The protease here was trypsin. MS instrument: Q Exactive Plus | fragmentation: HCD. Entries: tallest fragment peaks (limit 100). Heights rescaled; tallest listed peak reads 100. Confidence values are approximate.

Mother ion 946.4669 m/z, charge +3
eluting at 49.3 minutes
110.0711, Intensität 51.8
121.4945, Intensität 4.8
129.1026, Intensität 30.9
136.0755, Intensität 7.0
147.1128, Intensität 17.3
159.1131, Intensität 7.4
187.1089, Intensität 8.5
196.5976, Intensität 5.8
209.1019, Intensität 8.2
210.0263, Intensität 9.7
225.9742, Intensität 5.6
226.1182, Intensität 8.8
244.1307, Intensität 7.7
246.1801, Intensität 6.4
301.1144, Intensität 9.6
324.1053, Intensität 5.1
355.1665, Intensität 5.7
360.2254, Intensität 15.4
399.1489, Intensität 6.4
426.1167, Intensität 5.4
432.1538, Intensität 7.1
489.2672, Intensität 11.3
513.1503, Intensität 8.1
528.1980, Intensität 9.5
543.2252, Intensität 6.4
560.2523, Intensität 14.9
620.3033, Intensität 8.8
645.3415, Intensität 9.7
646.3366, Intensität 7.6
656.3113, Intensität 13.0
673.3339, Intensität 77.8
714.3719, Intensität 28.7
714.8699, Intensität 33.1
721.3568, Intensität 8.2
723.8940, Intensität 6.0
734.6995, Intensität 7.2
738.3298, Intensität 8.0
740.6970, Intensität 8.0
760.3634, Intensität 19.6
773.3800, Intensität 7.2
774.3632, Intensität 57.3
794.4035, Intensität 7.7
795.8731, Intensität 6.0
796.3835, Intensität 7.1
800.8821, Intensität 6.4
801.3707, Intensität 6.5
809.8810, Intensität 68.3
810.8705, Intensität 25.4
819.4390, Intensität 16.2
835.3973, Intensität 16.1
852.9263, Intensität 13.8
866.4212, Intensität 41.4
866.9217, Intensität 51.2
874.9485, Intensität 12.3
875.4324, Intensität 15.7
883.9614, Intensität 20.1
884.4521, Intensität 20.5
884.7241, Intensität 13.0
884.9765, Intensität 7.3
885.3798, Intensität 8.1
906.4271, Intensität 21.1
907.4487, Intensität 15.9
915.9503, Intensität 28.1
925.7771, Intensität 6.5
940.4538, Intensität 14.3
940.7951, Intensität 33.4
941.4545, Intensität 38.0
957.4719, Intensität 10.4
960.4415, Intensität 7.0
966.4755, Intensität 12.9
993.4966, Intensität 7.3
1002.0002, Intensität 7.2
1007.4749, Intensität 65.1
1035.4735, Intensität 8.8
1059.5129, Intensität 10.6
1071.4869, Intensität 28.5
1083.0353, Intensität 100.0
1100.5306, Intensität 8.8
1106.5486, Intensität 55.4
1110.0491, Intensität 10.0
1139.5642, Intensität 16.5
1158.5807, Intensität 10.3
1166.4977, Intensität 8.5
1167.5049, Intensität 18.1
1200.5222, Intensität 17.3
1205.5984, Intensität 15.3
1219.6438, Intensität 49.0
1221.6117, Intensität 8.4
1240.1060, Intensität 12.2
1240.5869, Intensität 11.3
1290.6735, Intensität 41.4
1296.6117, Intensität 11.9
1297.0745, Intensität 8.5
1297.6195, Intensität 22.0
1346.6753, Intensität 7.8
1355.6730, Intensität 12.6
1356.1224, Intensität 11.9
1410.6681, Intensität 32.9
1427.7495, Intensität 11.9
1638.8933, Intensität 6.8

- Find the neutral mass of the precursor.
  Mass (neutral) 2836.379 Da, computed as (m/z − 1.00728) × 3.

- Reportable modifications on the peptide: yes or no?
  No reportable modification.

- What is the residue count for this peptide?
  Residues: 26.

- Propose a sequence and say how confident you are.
  KDGQMLPGEDEPLHALVTANTMENVK 99%

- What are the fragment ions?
  1083.0353 [y20^2] | 673.3339 [b6] | 809.8810 [b15^2] | 1007.4749 [y9] | 774.3632 [b14^2] | 1106.5486 [y10] | 110.0711 [immonium H] | 866.9217 [b16^2 isotope] | 1219.6438 [y11] | 1290.6735 [y12] | 866.4212 [b16^2] | 941.4545 [y17^2] | 940.7951 [precursor-NH3^3] | 714.8699 [y13^2 isotope] | 1410.6681 [b13] | 129.1026 [y1-H2O] | 714.3719 [y13^2] | 1071.4869 [b10] | 915.9503 [b17^2] | 1297.6195 [y24^2] | 906.4271 [y8] | 883.9614 [y16^2] | 1200.5222 [b11] | 147.1128 [y1] | 1139.5642 [y21^2] | 819.4390 [y15^2] | 835.3973 [y7] | 907.4487 [b17-NH3^2] | 875.4324 [y16-NH3^2] | 360.2254 [y3] | 560.2523 [b5] | 940.4538 [precursor-H2O^3] | 656.3113 [b6-NH3] | 966.4755 [b18^2] | 874.9485 [y16-H2O^2] | 1427.7495 [y13] | 1296.6117 [b24^2] | 489.2672 [y4] | 957.4719 [b18-H2O^2] | 645.3415 [a6] | 301.1144 [internal-DGQ] | 528.1980 [internal-PGEDE] | 1100.5306 [b21-H2O^2] | 226.1182 [b2-H2O] | 620.3033 [y5] | 721.3568 [y6] | 209.1019 [internal-HA] | 244.1307 [b2] | 993.4966 [b19-NH3^2] | 1002.0002 [b19^2] | 432.1538 [internal-DGQM] | 801.3707 [b15-NH3^2] | 543.2252 [b5-NH3] | 399.1489 [internal-PGED] | 800.8821 [b15-H2O^2] | 246.1801 [y2]

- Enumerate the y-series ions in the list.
  y1, y2, y3, y4, y5, y6, y7, y8, y9, y10, y11, y12, y13, y15, y16, y17, y20, y21 and y24.